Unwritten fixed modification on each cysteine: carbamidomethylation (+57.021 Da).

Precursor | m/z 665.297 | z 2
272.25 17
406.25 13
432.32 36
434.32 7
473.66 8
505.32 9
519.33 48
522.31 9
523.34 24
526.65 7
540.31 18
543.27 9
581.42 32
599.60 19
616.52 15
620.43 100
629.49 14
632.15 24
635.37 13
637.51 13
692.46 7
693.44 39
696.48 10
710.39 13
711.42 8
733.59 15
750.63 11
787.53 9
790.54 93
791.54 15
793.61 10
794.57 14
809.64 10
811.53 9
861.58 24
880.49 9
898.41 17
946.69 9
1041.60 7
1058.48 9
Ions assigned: none made
ID: unidentified
Precursor neutral mass: 1328.579 Da

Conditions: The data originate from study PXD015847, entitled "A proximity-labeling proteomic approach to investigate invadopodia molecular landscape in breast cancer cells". organism=Homo sapiens. Peptides were generated by digestion with trypsin. The measurements were made on LTQ Orbitrap Velos. Fragment tolerance: 0.5 m/z.